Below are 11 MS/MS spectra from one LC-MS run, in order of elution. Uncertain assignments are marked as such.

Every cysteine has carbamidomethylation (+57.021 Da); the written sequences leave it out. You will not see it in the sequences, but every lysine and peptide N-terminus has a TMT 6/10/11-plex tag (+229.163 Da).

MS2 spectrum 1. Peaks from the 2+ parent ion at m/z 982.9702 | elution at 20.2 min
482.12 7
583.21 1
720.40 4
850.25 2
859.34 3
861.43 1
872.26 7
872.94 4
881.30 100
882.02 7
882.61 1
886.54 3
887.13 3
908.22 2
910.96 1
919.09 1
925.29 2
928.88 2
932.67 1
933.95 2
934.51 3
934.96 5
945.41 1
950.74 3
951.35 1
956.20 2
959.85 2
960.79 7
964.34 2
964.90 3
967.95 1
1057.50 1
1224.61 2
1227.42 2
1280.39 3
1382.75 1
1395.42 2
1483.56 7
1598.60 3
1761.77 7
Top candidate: HDTSASTQSTPAS(hexnac)SR [very low]; or HDTSASTQSTPASS(hexnac)R [very low]
Observed mass: 1963.926 Da
Assigned peaks (first sequence): 482.12 b2 | 720.40 y5 | 1057.50 b8 | 1224.61 y10 | 1395.42 b12-H2O | 1483.56 y13 | 1598.60 y14

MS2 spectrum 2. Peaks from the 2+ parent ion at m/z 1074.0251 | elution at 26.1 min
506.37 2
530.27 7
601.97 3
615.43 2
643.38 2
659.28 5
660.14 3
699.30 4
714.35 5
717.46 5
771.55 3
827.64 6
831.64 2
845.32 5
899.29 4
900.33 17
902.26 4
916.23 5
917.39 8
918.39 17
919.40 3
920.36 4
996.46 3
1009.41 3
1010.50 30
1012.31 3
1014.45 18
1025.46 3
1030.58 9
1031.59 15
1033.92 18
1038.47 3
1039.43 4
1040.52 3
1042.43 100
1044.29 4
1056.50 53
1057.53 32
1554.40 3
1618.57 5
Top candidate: unassigned
Observed mass: 2146.036 Da

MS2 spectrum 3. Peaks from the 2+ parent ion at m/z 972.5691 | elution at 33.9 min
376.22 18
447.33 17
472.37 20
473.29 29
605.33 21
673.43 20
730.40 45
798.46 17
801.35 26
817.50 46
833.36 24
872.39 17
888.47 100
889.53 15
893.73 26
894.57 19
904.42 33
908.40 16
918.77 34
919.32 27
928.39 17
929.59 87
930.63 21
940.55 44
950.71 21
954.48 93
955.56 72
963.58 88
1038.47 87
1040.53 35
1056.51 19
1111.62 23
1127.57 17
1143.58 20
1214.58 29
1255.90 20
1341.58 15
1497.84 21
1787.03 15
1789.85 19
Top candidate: unassigned
Observed mass: 1943.124 Da

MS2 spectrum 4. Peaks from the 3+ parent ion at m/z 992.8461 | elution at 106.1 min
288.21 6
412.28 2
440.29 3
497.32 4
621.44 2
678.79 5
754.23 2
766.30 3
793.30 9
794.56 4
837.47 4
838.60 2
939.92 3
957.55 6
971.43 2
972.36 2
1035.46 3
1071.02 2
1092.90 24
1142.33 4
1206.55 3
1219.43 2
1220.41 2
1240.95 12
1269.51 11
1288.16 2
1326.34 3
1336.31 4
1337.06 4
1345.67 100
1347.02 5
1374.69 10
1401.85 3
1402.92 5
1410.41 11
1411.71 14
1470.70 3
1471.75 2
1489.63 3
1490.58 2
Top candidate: PLGPTAAFSASQIPSEREDVQYDLR [fairly high]
Formula: C128[13C]4H207N34[15N]O43
Calculated monoisotopic mass: 2975.5192 Da
Protein: Phosphatidylinositol 4-phosphate 5-kinase type-1 gamma (Pip5k1c, O70161)
Residues: 467-491
Taxon: Mus musculus
Observed mass: 2975.516 Da
Assigned peaks: 288.21 y2 | 412.28 a2 | 440.29 b2 | 497.32 b3 | 793.30 y6 | 837.47 b7 | 838.60 b7 M+1 | 1092.90 b19^2 | 1142.33 b20^2 | 1240.95 y22^2 | 1269.51 y23^2 | 1336.31 b23-H2O^2 | 1401.85 b24^2 | 1470.70 b13 | 1471.75 b13 M+1 | 1489.63 y12-NH3 | 1490.58 y12-NH3 M+1

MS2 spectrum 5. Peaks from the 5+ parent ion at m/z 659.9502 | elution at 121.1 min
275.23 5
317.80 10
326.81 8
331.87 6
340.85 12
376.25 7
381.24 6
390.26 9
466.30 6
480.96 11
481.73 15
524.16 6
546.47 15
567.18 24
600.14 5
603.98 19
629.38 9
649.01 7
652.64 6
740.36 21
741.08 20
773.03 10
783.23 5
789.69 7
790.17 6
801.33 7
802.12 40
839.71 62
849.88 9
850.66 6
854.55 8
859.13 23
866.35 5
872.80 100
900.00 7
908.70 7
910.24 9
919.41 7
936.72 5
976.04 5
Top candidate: VHTIVISVQHDEEVCLDEMRDALK as its M+1 isotope [high]
Formula: C136[13C]8H238N36[15N]2O45S2
Calculated monoisotopic mass: 3293.7154 Da
Protein: S-adenosylmethionine synthase isoform type-2 (Mat2a, Q3THS6)
Residues: 200-223
Taxon: Mus musculus
Observed mass: 3294.715 Da (M+1 peak)
Assigned peaks: 340.85 b4^2 | 376.25 y1 | 390.26 b5^2 | 466.30 b2 | 546.47 y7^2 | 567.18 b3 or b13-H2O^3 | 603.98 b9^2 or y8^2 | 740.36 y10^2 | 802.12 y18^3 | 839.71 y19^3 | 849.88 b13-H2O^2 | 854.55 y12^2 | 859.13 b13^2 | 872.80 y20^3 | 908.70 b14^2 | 910.24 y21^3 or y13-H2O^2

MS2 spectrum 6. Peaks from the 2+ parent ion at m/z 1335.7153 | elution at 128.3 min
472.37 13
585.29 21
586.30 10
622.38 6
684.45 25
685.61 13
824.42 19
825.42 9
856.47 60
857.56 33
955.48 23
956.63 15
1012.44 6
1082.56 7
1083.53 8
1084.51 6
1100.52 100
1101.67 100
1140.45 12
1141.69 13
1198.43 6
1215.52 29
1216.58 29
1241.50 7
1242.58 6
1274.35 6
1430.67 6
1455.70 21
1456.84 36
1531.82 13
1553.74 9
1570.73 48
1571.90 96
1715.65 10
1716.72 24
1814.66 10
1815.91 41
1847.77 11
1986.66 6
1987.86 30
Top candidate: EILVGDVGQTVDDP(ox)YTTFVK [medium]
Observed mass: 2669.416 Da
Assigned peaks: 472.37 b2 | 585.29 b3 | 586.30 b3 M+1 | 622.38 y3 | 684.45 b4 | 685.61 b4 M+1 | 824.42 y5 | 825.42 y5 M+1 | 856.47 b6 | 857.56 b6 M+1 | 955.48 b7 | 956.63 b7 M+1 | 1012.44 b8 | 1082.56 y7-H2O | 1083.53 y7-NH3 | 1084.51 y7-NH3 M+1 | 1100.52 y7 | 1140.45 b9 | 1198.43 y8-NH3 | 1215.52 y8 | 1241.50 b10 | 1242.58 b10 M+1 | 1455.70 b12 | 1553.74 b13-NH3 | 1570.73 b13 | 1715.65 y13 | 1814.66 y14

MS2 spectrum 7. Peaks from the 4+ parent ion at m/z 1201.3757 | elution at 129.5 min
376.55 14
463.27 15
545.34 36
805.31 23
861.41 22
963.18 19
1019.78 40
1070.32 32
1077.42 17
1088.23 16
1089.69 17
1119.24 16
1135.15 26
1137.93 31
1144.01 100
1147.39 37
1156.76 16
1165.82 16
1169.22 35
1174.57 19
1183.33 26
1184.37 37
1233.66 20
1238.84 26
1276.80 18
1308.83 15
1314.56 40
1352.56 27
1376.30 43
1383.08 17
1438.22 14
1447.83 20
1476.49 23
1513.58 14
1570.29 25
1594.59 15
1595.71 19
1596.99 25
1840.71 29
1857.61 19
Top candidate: SPLLVAITHPDPTSEHLPTTSPPITM(ox)VEFTQENLNAGQDK as its M+2 isotope [medium]; or SPLLVAITHPDPTSEHLPTTSPP(ox)ITMVEFTQENLNAGQDK as its M+2 isotope [very low]; or SPLLVAITHPDPTSEHLPTTSP(ox)PITMVEFTQENLNAGQDK as its M+2 isotope [very low]
Observed mass: 4801.474 Da (M+2 peak)
Assigned peaks (first sequence): 376.55 y1 | 861.41 y6 | 963.18 b16^2 | 1019.78 b17^2 | 1070.32 b28^3 | 1077.42 y27^3 | 1169.22 b20^2

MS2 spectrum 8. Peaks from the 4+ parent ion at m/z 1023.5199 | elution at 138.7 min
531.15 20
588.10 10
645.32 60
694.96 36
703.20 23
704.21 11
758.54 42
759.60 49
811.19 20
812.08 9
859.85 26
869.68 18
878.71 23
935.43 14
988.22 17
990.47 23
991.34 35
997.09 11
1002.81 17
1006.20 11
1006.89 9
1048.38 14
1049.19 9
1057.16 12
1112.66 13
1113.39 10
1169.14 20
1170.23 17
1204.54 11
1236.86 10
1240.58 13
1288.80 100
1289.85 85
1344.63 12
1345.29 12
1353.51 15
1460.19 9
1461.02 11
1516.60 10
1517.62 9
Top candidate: unidentified
Observed mass: 4090.050 Da

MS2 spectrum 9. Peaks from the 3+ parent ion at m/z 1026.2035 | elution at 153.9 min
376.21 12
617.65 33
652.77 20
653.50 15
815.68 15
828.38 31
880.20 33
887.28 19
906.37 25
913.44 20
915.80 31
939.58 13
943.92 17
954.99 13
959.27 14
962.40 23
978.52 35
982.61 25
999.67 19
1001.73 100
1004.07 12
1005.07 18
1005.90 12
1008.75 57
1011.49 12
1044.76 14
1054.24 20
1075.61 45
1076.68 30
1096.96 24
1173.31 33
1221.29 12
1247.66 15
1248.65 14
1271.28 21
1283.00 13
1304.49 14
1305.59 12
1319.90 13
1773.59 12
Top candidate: DSDVFLHW(kyn)APVEEAGDPTQILFK [fairly high]
Formula: C136[13C]8H216N30[15N]2O42
Calculated monoisotopic mass: 3075.5959 Da
Protein: TBC1 domain family member 17 (Tbc1d17, Q8BYH7)
Residues: 41-63
Taxon: Mus musculus
Observed mass: 3075.589 Da
Assigned peaks: 376.21 y1 | 617.65 b8^2 | 652.77 b9^2 | 815.68 b12^2 | 880.20 b13^2 | 887.28 y14^2 | 906.37 b6 | 913.44 y15-H2O^2 | 915.80 b14^2 | 943.92 b15^2 | 978.52 y6 | 1001.73 b16^2 | 1008.75 y16-H2O^2 | 1075.61 y7 | 1076.68 y7 M+1 | 1221.29 b20^2 | 1247.66 y9 | 1248.65 y9 M+1 | 1304.49 b9 | 1305.59 b9 M+1

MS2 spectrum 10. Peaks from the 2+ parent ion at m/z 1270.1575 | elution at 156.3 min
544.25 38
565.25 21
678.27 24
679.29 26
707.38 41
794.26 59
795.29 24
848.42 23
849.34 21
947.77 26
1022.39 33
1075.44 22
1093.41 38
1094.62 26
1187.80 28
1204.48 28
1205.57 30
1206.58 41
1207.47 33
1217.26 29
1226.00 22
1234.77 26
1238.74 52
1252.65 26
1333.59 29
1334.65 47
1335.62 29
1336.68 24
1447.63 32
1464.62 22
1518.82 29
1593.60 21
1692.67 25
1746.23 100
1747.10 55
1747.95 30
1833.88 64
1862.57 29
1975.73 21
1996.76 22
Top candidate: QGQ(deam)YSPMAIEEQVAVIYAGVR [low]; or Q(deam)GQYSPMAIEEQVAVIYAGVR [low]
Protein: ATP synthase F(1) complex subunit alpha, mitochondrial (Atp5f1a, Q03265)
Residues: 473-493
Taxon: Mus musculus
Observed mass: 2538.300 Da
Assigned peaks (first sequence): 544.25 b3 | 565.25 y5 | 678.27 y6 | 679.29 a4 | 707.38 b4 | 794.26 b5 | 795.29 b5 M+1 | 848.42 y8 | 947.77 y9 | 1022.39 b7 | 1075.44 b8-H2O or y10 | 1093.41 b8 | 1204.48 y11 | 1206.58 b9 | 1207.47 b9 M+1 | 1333.59 y12 | 1447.63 b11-NH3 | 1464.62 b11 | 1746.23 y16 | 1747.10 y16 M+1

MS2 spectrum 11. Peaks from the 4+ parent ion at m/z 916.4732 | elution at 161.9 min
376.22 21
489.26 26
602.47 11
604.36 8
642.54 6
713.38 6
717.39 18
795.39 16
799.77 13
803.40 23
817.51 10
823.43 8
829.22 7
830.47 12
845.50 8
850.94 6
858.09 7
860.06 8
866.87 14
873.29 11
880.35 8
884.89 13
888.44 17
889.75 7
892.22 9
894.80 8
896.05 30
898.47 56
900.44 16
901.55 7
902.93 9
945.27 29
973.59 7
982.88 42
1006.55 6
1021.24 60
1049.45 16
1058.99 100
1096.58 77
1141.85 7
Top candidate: RLEEASLLHQFQADADDIDAW(diox)M(ox)LDILK [very low]; or RLEEASLLH(ox)QFQADADDIDAW(diox)MLDILK [very low]
Observed mass: 3661.864 Da
Assigned peaks (first sequence): 376.22 y1 | 489.26 y2 | 602.47 y3 | 717.39 y4 | 799.77 b19^3 | 830.47 y5 | 896.05 b21^3 | 898.47 y13^2 | 945.27 b22^3 | 1021.24 b24^3 | 1058.99 b25^3 | 1096.58 b26^3

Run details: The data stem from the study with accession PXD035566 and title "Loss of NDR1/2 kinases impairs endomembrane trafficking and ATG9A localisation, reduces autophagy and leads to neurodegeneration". The sample is from Mus musculus. The sample: strain: C57BL/6J background; material: hippocampus; time: postnatal day 20; extract: total proteome (phospho-enrichment flow-through), high-pH reversed-phase fraction; tmt mix: 5 control and 5 Ndr1/2 double knockout hippocampi; fraction: high-pH fraction 4. The protease used was trypsin. Instrument: Orbitrap Eclipse; fragmentation: CID. Low-resolution MS/MS; allow 0.5 m/z on fragment masses.